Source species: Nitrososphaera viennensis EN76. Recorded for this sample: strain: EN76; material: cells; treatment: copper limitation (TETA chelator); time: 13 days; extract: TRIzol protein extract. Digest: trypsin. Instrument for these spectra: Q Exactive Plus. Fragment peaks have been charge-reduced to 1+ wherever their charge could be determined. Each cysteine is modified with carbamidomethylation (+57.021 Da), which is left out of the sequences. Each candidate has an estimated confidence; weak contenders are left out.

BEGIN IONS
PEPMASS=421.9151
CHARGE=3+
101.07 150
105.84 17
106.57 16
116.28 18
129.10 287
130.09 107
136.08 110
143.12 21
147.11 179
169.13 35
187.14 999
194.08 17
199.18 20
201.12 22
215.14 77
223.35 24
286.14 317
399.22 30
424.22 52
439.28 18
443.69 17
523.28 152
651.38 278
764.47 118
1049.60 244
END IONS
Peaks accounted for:
- 147.11: y1
- 424.22: y3
- 523.28: y4
- 651.38: y5
- 764.47: y6
- 439.28: y7++
- 1049.60: y9
- 215.14: b2
- 129.10: y1-H2O
- 130.09: y1-NH3
- 187.14: a2
- 286.14: int LGD
- 399.22: int LGDL
- 136.08: imm(Y)
Best candidate: TLGDLLKVNYK (0.99)
Calculated monoisotopic mass: 1262.7234 Da
Precursor error: +0.0 ppm
Bonds covered: 7 of 10
Protein: Putative Mg-chelatase subunit (NVIE_008220, A0A060HIB4)
Neutral mass: 1262.723 Da
Residues whose order the peaks leave open: T1-L2, G3-D4, N9-Y10